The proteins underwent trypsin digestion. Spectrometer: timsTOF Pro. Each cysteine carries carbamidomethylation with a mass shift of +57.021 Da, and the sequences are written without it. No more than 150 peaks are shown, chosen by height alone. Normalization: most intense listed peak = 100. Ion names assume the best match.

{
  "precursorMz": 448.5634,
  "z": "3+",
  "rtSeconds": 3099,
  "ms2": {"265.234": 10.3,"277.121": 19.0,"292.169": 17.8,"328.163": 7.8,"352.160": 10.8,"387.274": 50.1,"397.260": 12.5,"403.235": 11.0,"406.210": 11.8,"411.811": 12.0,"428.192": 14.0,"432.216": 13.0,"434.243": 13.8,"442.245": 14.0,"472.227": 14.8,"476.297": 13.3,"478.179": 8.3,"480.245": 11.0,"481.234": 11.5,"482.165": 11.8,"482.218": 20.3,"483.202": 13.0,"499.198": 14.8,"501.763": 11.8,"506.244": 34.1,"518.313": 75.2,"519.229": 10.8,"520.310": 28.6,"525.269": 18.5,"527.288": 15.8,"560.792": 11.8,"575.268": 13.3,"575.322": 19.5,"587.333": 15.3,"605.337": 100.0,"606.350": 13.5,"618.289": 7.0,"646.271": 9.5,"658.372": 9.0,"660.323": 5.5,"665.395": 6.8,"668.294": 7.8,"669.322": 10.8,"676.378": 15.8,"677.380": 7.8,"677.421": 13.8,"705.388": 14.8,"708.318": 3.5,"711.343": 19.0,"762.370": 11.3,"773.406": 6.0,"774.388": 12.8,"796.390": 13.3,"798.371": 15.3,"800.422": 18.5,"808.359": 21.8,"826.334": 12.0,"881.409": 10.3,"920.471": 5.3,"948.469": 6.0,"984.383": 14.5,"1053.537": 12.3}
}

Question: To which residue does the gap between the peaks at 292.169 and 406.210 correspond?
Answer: gap=114.041; residue=asparagine (N); residue mass=114.043

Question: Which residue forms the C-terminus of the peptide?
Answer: R, arginine.

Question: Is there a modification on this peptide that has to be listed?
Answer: No, nothing to report.

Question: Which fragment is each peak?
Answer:
b2 292.169
y3 387.274
b3 406.210
y4 518.313
y5-18 587.333
y5 605.337
y6-18 658.372
b5 668.294
y6 676.378
y6 iso1 677.380
y7-18 773.406
y7-17 774.388
b7-18 808.359
y8-18 920.471

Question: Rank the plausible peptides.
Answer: YKNFDASMLVR, probability 0.99

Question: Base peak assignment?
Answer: You are looking at y5 at m/z 605.337, which corresponds to the last 5 residues (SMLVR), charge 1+.